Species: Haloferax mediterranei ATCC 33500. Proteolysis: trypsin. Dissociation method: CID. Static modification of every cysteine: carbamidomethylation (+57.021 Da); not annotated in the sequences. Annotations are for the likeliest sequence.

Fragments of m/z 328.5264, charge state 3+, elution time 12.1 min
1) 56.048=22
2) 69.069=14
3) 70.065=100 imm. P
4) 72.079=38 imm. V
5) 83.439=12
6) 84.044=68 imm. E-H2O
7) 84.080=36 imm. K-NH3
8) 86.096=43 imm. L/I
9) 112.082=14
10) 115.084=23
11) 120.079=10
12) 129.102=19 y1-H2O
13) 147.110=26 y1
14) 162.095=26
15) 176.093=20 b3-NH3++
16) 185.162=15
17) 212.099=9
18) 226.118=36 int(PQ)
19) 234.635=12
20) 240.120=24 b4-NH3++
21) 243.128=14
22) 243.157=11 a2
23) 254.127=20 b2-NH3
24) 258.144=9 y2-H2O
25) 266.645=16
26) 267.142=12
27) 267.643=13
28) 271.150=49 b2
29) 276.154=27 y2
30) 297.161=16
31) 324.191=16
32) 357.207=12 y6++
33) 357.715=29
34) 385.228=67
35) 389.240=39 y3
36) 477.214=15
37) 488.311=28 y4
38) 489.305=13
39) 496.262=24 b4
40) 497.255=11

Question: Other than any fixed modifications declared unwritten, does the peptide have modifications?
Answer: No, there is none to report.

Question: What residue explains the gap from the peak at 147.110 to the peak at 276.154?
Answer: The spacing comes out at 129.044. That corresponds to glutamate (E), residue mass 129.043.

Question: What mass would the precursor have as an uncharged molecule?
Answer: 982.557 Da. Working: subtract the proton mass 1.00728 from the m/z, then multiply by 3.

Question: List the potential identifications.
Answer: RNPQVIEK
Certainty: confident, 99%

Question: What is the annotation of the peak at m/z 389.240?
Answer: The signal at m/z 389.240 is annotated y3: the last 3 residues (IEK), charge 1+.

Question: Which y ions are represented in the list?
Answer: y1, y2, y3, y4 and y6.

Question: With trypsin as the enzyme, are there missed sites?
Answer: 1 (after R1).

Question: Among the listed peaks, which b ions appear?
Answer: b2 and b4.